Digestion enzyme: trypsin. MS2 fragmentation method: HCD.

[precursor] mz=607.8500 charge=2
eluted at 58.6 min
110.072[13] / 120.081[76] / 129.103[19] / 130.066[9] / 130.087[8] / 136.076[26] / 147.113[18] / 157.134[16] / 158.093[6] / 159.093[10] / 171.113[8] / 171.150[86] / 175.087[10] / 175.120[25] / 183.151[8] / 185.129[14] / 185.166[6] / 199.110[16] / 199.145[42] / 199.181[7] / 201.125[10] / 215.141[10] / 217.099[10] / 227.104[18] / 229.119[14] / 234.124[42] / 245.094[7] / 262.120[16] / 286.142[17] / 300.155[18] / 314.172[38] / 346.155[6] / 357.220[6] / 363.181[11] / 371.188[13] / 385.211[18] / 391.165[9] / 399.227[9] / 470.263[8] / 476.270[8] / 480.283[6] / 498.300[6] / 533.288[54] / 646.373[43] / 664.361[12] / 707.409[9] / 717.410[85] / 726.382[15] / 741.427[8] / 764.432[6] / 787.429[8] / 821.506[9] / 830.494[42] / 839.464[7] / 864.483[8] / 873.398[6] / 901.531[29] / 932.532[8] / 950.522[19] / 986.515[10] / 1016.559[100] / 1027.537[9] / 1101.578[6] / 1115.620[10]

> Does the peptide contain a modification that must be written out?
Nope.

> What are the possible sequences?
VVDALAIGLGMR
Posterior probability: 0.99

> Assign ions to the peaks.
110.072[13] ? / 120.081[76] ? / 129.103[19] ? / 130.066[9] ? / 130.087[8] ? / 136.076[26] ? / 147.113[18] ? / 157.134[16] internal-AL-CO / 158.093[6] y1-NH3 / 159.093[10] ? / 171.113[8] internal-IG / 171.150[86] a2 / 175.087[10] ? / 175.120[25] y1 / 183.151[8] ? / 185.129[14] internal-AL / 185.166[6] ? / 199.110[16] ? / 199.145[42] b2 / 199.181[7] ? / 201.125[10] ? / 215.141[10] ? / 217.099[10] ? / 227.104[18] ? / 229.119[14] ? / 234.124[42] ? / 245.094[7] ? / 262.120[16] ? / 286.142[17] internal-VDA / 300.155[18] internal-DAL / 314.172[38] b3 / 346.155[6] y3-NH3 / 357.220[6] ? / 363.181[11] y3 / 371.188[13] ? / 385.211[18] b4 / 391.165[9] ? / 399.227[9] internal-VDAL / 470.263[8] ? / 476.270[8] y4 / 480.283[6] b5-H2O / 498.300[6] ? / 533.288[54] y5 / 646.373[43] y6 / 664.361[12] ? / 707.409[9] ? / 717.410[85] y7 / 726.382[15] ? / 741.427[8] ? / 764.432[6] ? / 787.429[8] ? / 821.506[9] ? / 830.494[42] y8 / 839.464[7] ? / 864.483[8] ? / 873.398[6] ? / 901.531[29] y9 / 932.532[8] ? / 950.522[19] ? / 986.515[10] ? / 1016.559[100] y10 / 1027.537[9] ? / 1101.578[6] ? / 1115.620[10] y11